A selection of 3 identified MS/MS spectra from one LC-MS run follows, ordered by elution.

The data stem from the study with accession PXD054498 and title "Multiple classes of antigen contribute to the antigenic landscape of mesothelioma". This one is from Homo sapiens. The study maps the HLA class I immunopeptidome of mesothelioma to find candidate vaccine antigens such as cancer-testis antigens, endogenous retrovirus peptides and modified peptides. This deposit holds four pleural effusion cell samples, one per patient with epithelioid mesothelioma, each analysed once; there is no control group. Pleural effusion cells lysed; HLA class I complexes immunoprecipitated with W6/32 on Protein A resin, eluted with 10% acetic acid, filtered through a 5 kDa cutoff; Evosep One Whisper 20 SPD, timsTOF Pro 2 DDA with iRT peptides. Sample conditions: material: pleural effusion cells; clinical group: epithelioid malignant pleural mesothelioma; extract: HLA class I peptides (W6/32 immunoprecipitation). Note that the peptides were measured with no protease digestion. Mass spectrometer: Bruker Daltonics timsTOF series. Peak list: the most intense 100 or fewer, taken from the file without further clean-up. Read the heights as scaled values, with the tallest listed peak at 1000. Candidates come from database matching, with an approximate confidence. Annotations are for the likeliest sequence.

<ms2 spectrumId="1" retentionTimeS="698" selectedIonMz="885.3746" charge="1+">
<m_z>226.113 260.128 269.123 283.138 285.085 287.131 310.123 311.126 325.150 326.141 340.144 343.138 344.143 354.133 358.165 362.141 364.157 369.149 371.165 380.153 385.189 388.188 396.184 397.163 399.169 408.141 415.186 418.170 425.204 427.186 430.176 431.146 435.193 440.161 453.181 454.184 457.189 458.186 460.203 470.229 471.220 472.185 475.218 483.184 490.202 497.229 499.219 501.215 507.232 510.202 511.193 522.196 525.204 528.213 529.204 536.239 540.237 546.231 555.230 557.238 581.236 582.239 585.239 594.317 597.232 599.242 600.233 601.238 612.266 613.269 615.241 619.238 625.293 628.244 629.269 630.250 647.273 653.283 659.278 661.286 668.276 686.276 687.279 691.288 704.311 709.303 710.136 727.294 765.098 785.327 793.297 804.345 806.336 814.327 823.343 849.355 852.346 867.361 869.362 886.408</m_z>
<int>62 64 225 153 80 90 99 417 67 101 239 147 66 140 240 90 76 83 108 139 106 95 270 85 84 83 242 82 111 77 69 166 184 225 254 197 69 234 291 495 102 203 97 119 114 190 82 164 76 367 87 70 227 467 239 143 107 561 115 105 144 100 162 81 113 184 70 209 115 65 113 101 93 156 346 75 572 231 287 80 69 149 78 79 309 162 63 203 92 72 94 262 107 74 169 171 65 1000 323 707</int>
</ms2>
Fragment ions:
parent-H2O: 867.361
b7: 647.273
b6: 546.231
y5: 528.213
y5-H2O: 510.202
b7-H2O: 629.269
b8: 704.311
y4-H2O: 453.181
b5: 415.186
b4: 358.165
b6-NH3: 529.204
y3: 340.144
y7: 727.294
y6: 599.242
y7-H2O: 709.303
b8-H2O: 686.276
y6-H2O: 581.236
y6-H2O 13C: 582.239
b3: 287.131
b8-H2O 13C: 687.279
b7-NH3: 630.250
y8: 814.327
Sequences that fit:
1) ASQAGMTGY: secure, 99%
Chemical formula: C36H56N10O14S

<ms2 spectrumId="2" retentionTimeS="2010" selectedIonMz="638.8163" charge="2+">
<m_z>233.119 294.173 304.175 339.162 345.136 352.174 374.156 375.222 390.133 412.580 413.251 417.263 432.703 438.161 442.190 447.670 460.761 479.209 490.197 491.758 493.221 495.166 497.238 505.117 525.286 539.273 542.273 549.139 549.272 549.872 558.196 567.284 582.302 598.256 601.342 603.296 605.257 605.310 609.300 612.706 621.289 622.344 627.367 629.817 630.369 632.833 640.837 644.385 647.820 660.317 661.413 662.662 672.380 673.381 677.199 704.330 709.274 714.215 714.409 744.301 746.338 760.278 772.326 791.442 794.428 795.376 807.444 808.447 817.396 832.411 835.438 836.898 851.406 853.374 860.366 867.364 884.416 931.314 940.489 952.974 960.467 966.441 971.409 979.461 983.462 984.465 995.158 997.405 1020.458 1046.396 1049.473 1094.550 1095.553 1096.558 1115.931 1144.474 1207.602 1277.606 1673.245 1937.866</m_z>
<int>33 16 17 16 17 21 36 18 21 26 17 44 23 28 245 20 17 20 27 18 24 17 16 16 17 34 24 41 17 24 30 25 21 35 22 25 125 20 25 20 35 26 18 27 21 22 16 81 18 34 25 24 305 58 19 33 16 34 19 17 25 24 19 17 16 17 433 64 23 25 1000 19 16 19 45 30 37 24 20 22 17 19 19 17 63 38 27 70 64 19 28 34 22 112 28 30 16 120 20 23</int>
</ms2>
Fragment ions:
b7: 835.438
a7: 807.444
b6: 672.380
y3: 442.190
y4: 605.257
a6: 644.385
a7 13C: 808.447
b6 13C: 673.381
y7: 860.366
b3: 417.263
b9-H2O^2: 539.273
parent-H2O^2: 629.817
b5: 601.342
y2: 345.136
b2: 304.175
Sequences that fit:
1) RFIPSAYPYY: secure, 99%
Chemical formula: C64H85N13O15 | Species: Homo sapiens

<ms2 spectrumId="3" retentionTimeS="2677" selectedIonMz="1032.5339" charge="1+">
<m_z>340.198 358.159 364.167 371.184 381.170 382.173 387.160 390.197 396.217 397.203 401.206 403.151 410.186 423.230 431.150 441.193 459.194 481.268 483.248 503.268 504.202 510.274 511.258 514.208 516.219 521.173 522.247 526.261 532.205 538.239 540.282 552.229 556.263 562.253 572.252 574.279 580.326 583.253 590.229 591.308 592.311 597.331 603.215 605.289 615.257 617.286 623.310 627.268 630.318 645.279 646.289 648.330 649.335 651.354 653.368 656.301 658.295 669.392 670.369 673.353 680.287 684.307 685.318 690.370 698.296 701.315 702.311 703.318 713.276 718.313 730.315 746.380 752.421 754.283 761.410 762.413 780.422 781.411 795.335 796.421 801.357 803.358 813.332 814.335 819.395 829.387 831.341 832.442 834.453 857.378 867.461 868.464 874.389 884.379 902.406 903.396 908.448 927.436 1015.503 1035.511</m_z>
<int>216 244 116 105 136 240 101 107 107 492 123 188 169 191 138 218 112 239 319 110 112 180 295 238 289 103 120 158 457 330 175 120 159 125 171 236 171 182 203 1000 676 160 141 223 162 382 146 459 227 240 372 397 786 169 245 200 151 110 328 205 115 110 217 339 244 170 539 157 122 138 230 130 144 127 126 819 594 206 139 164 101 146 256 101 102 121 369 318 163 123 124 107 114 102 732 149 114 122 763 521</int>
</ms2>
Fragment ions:
y5: 591.308
b8-H2O: 762.413
parent-NH3: 1015.503
y5 13C: 592.311
b8: 780.422
y6: 648.330
y8: 832.442
y5-NH3: 574.279
y6-H2O: 630.318
a8: 752.421
y3: 381.170
y7: 761.410
b9: 867.461
internal-GPLQ: 396.217
b9 13C: 868.464
internal-EALG: 371.184
Sequences that fit:
1) AEALGPLQSF: secure, 99%
Chemical formula: C47H73N11O15